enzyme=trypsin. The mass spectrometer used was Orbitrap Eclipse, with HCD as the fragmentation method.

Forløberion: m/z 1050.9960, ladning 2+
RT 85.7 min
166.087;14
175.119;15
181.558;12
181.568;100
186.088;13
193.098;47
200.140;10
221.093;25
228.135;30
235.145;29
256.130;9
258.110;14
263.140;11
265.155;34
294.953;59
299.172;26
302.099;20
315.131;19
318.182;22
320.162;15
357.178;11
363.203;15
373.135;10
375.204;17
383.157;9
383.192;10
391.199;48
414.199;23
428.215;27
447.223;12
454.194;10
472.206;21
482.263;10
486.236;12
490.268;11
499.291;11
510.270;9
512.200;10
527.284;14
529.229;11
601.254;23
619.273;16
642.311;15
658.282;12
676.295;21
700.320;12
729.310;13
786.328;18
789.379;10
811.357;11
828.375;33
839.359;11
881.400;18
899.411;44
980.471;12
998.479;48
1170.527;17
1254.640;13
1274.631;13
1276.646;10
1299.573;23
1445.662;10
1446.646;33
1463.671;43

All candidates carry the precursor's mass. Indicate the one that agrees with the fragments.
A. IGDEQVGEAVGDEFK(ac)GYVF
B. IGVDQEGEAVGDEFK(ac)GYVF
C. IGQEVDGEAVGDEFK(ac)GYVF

C fits best. The b and y ions that match come to 10 for A, 10 for B and 12 for C.

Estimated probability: 99%
Labelled peaks:
* 166.09 = y1
* 228.14 = int AVG
* 258.11 = int GEA
* 265.16 = y2
* 299.17 = b3
* 302.10 = int DGE
* 315.13 = int GQE
* 320.16 = int GYV
* 357.18 = int QEV
* 373.14 = int DGEA
* 375.20 = int FK(ac)G
* 391.20 = int K(ac)GY
* 414.20 = int GQEV
* 428.22 = b4
* 447.22 = int EFK(ac)
* 472.21 = int QEVD
* 490.27 = int K(ac)GYV
* 499.29 = a5
* 527.28 = b5
* 642.31 = b6
* 811.36 = b8-NH3
* 828.38 = b8
* 881.40 = b9-H2O
* 899.41 = b9
* 980.47 = b10-H2O
* 998.48 = b10
* 1170.53 = b12
* 1299.57 = b13
* 1446.65 = b14